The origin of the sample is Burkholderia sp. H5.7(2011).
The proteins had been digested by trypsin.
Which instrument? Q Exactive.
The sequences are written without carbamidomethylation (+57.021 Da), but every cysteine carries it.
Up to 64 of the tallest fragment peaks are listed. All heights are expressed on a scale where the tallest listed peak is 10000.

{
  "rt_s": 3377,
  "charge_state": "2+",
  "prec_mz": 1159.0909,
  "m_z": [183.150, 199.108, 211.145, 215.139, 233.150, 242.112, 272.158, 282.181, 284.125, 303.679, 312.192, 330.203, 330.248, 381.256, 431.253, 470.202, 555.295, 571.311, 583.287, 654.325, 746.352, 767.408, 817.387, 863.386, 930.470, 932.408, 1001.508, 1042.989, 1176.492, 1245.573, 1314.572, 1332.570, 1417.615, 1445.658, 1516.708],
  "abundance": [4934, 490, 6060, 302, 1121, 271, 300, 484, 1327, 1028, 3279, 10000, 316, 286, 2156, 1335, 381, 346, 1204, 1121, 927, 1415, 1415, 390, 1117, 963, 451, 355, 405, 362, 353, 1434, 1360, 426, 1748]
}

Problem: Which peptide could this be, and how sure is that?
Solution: IAPGEWIYADEDGVLVSATPLT
Certainty: 99%
Alternatives: none found

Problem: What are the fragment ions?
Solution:
* 233.150 = y2
* 330.203 = y3
* 431.253 = y4
* 282.181 = b3
* 654.325 = b6
* 767.408 = b7
* 930.470 = b8
* 1001.508 = b9
* 1245.573 = b11
* 1417.615 = b13
* 1516.708 = b14
* 215.139 = y2-H2O
* 312.192 = y3-H2O
* 571.311 = y6-H2O
* 183.150 = internal PL-CO
* 199.108 = internal TP
* 211.145 = internal PL
* 284.125 = internal PGE
* 470.202 = internal PGEW
* 583.287 = internal PGEWI
* 746.352 = internal PGEWIY

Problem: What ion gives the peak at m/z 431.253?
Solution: It is y4 at m/z 431.253: the last 4 residues (TPLT), charge 1+.

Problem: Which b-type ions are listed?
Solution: b3, b6, b7, b8, b9, b11, b13 and b14.

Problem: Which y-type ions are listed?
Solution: y2, y3 and y4.